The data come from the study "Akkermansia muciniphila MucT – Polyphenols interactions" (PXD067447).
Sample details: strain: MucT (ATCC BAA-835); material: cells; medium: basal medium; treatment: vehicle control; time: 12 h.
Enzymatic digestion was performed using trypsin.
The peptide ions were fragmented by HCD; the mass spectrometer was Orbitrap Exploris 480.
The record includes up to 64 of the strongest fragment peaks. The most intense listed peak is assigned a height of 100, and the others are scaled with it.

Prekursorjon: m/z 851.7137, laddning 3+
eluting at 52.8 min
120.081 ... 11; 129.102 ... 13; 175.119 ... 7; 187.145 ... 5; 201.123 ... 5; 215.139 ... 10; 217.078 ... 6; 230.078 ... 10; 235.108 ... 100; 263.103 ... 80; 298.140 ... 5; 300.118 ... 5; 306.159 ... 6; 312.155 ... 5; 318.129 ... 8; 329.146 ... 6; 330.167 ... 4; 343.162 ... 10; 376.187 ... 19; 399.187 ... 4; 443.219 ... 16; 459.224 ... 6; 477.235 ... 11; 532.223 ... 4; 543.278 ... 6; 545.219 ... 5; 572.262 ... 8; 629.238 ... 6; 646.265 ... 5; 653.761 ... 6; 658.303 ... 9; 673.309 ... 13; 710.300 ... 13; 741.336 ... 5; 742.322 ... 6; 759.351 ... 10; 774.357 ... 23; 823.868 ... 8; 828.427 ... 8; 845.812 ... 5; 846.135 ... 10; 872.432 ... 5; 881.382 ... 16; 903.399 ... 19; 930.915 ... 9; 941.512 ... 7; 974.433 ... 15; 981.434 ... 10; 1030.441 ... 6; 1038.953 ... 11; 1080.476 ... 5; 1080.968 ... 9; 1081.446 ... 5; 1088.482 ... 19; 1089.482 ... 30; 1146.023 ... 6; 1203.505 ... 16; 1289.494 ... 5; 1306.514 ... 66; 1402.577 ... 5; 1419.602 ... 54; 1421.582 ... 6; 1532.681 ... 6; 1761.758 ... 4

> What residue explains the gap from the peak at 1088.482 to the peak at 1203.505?
The residue matching the gap of 115.023 is aspartate (D), residue mass 115.027.

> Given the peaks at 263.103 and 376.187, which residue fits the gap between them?
The interval measures 113.084 and matches leucine or isoleucine (L/I), residue mass 113.084.

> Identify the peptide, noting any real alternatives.
DFLTDTVDNIICDNAETTEHMR (confidence 99%)

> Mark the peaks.
120.081,immonium F
175.119,y1
187.145,internal LT-CO
201.123,internal TV
215.139,internal LT
230.078,internal DN
235.108,a2
263.103,b2
300.118,internal TDT-H2O
306.159,y2
312.155,internal LTD-H2O
318.129,internal TDT
329.146,internal VDN
330.167,internal LTD
343.162,internal DNI
376.187,b3
443.219,y3
459.224,b4-H2O
477.235,b4
572.262,y4
653.761,y11²⁺
673.309,y5
710.300,y12²⁺
774.357,y6
823.868,y14²⁺
881.382,y15²⁺
903.399,y7
930.915,y16²⁺
974.433,y8
981.434,y17²⁺
1030.441,y18-NH3²⁺
1038.953,y18²⁺
1080.476,y19-H2O²⁺
1080.968,y19-NH3²⁺
1088.482,y9
1089.482,y19²⁺
1146.023,y20²⁺
1203.505,y10
1289.494,y11-NH3
1306.514,y11
1402.577,y12-NH3
1419.602,y12
1532.681,y13
1761.758,y15

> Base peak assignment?
Ion: a2. m/z: 235.108. Corresponds to the first 2 residues (DF), charge 1+, minus CO.